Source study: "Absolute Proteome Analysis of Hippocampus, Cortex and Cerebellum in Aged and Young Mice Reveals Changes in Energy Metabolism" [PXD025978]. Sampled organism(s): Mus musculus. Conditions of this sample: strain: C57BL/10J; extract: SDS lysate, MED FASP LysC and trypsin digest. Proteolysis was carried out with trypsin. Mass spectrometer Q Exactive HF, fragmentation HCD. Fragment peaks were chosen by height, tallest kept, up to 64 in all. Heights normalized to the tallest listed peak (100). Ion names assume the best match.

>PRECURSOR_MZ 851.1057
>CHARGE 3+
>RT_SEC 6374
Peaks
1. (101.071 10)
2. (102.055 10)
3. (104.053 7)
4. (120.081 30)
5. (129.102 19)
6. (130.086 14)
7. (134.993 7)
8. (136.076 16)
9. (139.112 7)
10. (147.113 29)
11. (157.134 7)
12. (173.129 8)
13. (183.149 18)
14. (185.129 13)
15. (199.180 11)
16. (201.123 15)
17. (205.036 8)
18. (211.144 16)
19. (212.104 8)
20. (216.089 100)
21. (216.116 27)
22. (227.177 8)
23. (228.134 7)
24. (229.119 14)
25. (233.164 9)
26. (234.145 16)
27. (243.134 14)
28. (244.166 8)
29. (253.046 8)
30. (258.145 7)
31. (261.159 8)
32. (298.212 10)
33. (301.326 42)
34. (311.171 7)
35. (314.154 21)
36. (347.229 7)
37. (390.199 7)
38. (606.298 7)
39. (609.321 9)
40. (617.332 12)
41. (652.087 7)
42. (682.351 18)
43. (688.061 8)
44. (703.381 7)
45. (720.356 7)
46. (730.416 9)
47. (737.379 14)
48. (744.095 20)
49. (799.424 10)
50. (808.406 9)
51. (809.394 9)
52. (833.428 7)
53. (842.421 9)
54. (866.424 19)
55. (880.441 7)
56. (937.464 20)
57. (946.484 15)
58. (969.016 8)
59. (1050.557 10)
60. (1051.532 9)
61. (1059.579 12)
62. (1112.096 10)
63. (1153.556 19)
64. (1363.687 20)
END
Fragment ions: {"y1": 147.113, "y2": 234.145, "y3": 347.229, "y5": 609.321, "y6": 737.379, "y7": 866.424, "y8": 937.464, "y9": 1050.557, "y10": 1153.556, "y12": 1363.687, "y12++": 682.351, "b2": 261.159, "b3": 390.199, "b5": 617.332, "b6": 730.416, "b8": 946.484, "b9": 1059.579, "y1-H2O": 129.102, "y1-NH3": 130.086, "y6-NH3": 720.356, "b7-H2O": 799.424, "a2": 233.164, "internal-PLC": 314.154, "imm. Q": 101.071, "imm. E": 102.055, "imm. F": 120.081}
Proposed peptide: IFEQVLSELEPLCLAEQDFISK (almost certain)
PTMs: none; Cleavages seen: 16 of 21; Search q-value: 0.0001; Protein match: Exocyst complex component 1 (Exoc1, Q8R3S6); Residues: 514-535; Organism: Mus musculus; Observed mass: 2550.295 Da; Residues the ladder does not order: I1-F2, Q4-V5, S7-E8, P11-L12, D18-F19